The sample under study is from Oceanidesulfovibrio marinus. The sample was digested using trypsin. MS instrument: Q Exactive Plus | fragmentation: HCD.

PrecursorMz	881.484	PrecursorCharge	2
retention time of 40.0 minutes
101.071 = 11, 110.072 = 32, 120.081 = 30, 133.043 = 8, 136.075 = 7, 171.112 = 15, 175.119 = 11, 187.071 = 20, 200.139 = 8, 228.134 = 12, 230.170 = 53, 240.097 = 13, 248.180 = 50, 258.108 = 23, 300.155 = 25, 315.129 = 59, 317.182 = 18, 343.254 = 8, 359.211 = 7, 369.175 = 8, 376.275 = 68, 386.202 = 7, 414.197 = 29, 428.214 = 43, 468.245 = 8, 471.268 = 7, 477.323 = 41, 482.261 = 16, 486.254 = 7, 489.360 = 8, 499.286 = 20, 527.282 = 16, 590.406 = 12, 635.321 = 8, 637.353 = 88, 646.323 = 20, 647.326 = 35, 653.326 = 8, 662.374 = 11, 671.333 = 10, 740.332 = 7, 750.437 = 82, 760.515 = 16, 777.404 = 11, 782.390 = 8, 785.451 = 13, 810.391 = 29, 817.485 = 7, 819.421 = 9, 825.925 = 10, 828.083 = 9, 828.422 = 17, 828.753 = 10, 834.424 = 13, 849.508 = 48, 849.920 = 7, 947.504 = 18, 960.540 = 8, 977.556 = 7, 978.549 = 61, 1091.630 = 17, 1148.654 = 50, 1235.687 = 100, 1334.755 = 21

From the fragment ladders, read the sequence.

The 2+ precursor ion, m/z 881.484, has neutral mass 1760.953 Da.

In the y series, reading runs from the C-terminus and begins at water plus a proton (19.018):
y1 376.275: +357.257 = K(+229.16)
y2 477.323: +101.048 = T
y3 637.353: +160.030 = C(+57.02)
y4 750.437: +113.084 = L/I
y5 849.508: +99.071 = V
y6 978.549: +129.041 = E
y7 1091.630: +113.081 = L/I
y8 1148.654: +57.024 = G
y9 1235.687: +87.033 = S
y10 1334.755: +99.068 = V
Delta (MH+ - last y): 427.21 = a gap of unknown composition

Here is the b series, read from the N-terminus and starting from a proton (1.007):
b2 171.112: +170.105 = a mass that would fit A + V, or G + L/I
b3 300.155: +129.043 = E
b4 428.214: +128.059 = Q
b5 527.282: +99.068 = V
b7 671.333: +144.051 = a mass that would fit G + S

That gives {170.105}EQVSGLEVLC[+57.0215]TK[+229.1629]; these steps do not settle the rest. L stands for leucine or isoleucine, which have the same mass.

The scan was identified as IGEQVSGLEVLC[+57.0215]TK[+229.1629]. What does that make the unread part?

170.105: IG, 170.106 by calculation
Total: 1760.955 Da calculated, 1760.953 Da from the precursor.

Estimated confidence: 99%
Interpreted peaks: imm(Q) (101.071); imm(C(cam)) (133.043); b2 (171.112); internal GE (187.071); internal QV-CO (200.139); internal QV (228.134); cleaved tag (230.170); internal EQ-H2O (240.097); internal EQ (258.108); b3 (300.155); internal GEQ (315.129); y1 (376.275); internal GEQV (414.197); b4 (428.214); y2 (477.323); a5 (499.286); b5 (527.282); y3 (637.353); b7-H2O (653.326); b7 (671.333); y4 (750.437); y5 (849.508); y6-H2O (960.540); y6 (978.549); y7 (1091.630); y8 (1148.654); y9 (1235.687); y10 (1334.755)